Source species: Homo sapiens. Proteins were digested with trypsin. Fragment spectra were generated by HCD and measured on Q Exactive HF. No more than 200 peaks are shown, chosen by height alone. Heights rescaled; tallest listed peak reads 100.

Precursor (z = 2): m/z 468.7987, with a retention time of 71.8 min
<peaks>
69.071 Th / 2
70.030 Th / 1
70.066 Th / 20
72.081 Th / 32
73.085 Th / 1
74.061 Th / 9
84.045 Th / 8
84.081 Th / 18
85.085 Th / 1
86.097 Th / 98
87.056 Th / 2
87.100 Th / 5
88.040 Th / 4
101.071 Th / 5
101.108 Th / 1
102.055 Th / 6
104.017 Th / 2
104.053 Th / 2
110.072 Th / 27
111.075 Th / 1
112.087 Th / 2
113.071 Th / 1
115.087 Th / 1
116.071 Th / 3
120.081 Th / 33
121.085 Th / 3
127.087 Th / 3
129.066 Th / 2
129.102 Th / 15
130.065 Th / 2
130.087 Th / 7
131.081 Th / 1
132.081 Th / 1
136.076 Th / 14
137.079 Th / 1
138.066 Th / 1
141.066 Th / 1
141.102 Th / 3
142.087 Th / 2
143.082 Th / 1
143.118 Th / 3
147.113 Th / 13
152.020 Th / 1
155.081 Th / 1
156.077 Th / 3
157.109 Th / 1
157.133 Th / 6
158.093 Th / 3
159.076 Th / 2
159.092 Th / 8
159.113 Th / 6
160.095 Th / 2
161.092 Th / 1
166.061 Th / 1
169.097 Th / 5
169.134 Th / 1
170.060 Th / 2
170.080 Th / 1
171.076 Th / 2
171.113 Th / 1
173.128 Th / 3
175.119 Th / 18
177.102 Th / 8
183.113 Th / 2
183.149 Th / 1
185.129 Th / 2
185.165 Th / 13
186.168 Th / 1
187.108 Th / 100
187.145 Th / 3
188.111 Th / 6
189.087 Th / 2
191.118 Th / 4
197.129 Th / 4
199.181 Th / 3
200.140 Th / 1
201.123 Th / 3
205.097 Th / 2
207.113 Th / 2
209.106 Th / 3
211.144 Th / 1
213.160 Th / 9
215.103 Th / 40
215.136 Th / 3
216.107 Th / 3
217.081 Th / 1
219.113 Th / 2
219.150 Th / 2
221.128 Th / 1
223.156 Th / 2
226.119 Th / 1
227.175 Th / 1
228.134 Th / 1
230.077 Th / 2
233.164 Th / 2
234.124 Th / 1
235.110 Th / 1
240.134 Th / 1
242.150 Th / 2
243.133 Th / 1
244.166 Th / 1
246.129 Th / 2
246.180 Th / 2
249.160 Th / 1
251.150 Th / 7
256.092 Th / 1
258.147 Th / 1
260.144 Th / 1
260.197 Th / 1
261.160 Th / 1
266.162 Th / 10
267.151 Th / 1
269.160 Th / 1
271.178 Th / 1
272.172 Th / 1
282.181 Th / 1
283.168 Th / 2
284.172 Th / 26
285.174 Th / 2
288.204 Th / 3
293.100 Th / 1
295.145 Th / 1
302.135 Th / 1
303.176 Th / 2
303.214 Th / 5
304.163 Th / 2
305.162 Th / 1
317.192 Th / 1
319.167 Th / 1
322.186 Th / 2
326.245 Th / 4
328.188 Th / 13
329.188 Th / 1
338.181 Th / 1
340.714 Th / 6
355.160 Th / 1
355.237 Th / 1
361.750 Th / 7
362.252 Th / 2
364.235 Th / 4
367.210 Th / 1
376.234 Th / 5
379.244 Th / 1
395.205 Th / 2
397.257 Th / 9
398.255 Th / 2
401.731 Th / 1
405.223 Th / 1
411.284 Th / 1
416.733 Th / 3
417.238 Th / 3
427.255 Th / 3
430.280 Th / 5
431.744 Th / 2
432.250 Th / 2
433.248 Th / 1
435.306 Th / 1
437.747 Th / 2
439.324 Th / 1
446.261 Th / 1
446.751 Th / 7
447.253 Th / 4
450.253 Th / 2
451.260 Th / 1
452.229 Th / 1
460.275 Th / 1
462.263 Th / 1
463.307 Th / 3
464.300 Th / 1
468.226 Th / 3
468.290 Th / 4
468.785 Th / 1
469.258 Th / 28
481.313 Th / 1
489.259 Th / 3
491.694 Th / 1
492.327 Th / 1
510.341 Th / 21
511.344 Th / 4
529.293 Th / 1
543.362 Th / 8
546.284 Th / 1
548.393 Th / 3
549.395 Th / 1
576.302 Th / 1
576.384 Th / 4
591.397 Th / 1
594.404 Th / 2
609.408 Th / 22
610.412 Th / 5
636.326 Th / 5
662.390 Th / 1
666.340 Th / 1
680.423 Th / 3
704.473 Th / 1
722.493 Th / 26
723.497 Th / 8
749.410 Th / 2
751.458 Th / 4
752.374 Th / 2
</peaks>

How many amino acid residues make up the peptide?
It contains 8 residues.

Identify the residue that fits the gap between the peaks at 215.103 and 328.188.
The step is 113.085; leucine or isoleucine (L/I) has residue mass 113.084 and matches it.

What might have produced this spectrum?
DVLVLLHK
How sure: 0.99
Alternatives: none close

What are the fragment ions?
72.081 imm. V; 73.085 imm. V isotope; 84.081 imm. K-NH3; 85.085 imm. K-NH3 isotope; 86.097 imm. L/I; 87.100 imm. L/I isotope; 88.040 a1; 101.108 imm. K; 110.072 imm. H; 111.075 imm. H isotope; 129.102 y1-H2O; 130.087 y1-NH3; 147.113 y1; 185.165 VL-CO internal; 186.168 VL-CO internal isotope; 187.108 a2; 188.111 a2 isotope; 199.181 LL-CO internal; 213.160 VL internal; 215.103 b2; 216.107 b2 isotope; 223.156 LH-CO internal; 227.175 LL internal; 251.150 LH internal; 266.162 y2-H2O; 284.172 y2; 285.174 y2 isotope; 326.245 LVL internal; 328.188 b3; 329.188 b3 isotope; 361.750 y6++; 362.252 y6++ isotope; 364.235 LLH internal; 379.244 y3-H2O; 397.257 y3; 411.284 y7++; 427.255 b4; 463.307 VLLH internal; 492.327 y4-H2O; 510.341 y4; 511.344 y4 isotope; 609.408 y5; 610.412 y5 isotope; 722.493 y6; 723.497 y6 isotope